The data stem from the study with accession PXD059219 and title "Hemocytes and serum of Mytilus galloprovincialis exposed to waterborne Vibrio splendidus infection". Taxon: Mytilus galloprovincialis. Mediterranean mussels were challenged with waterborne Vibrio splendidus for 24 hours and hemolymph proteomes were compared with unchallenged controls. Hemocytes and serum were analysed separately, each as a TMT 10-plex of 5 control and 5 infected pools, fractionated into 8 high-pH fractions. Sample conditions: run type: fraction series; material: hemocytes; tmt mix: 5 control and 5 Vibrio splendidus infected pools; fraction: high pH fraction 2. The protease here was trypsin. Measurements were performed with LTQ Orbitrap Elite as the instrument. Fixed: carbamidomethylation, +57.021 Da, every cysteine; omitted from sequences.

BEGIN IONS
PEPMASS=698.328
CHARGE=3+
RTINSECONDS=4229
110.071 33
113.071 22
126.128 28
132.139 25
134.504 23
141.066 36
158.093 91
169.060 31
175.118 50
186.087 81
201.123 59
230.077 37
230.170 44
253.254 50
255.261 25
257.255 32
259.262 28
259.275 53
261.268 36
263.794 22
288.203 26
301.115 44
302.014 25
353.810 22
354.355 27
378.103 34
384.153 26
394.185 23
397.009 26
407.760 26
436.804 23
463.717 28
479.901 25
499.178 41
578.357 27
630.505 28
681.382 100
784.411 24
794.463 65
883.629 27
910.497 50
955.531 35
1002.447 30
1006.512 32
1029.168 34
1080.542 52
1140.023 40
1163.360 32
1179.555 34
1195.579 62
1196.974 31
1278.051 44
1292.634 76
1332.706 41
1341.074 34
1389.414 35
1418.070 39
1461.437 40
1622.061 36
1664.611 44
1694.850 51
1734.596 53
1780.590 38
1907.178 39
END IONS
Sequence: NADNADLSPDGNDLGAQHIR (90%)
Elemental formula: C84H133N29O34 | Taxon: Mytilus galloprovincialis | Precursor neutral mass: 2091.962 Da | Specificity: one end was not made by the enzyme | Order taken from the database: N1-A2, N4-S8, G11-D13, G15-H18
Peak assignments: 175.12 y1 | 288.20 y2 | 681.38 y6 | 794.46 y7 | 1080.54 y10 | 1195.58 y11 | 1292.63 y12 | 186.09 b2 | 301.12 b3 | 1006.51 y9-17 | 169.06 b2-17 | 158.09 a2 | 384.15 int. PDGN | 394.19 int. GAQH | 499.18 int. PDGND | 110.07 imm(H)